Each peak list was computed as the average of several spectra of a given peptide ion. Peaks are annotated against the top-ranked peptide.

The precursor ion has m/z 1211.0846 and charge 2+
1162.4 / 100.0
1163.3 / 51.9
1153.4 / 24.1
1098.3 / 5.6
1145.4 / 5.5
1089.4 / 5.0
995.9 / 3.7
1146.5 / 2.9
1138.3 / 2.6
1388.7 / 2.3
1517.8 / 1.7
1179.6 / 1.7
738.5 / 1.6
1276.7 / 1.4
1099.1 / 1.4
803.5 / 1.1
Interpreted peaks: y6 = 738.5; b7 = 803.5; y17-H3PO4 2+ = 995.9; b19-H3PO4 2+ = 1089.4; b19 2+ = 1138.3; b10 = 1145.4; b10 13C = 1146.5; precursor-H3PO4 2+ = 1162.4; b12 = 1388.7
Best match: SMDKDIIQVDKDKS[Phospho]FTLTEK (confidence 70%); else SMDKDIIQVDKDKSFT[Phospho]LTEK (confidence 10%); else SMDKDIIQVDKDKSFTLT[Phospho]EK (confidence 10%)
The fragments leave the site open.

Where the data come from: In terms of species, the sample is from Plasmodium falciparum. Acquired with CID fragmentation. Fragment m/z values are accurate only to about 0.5.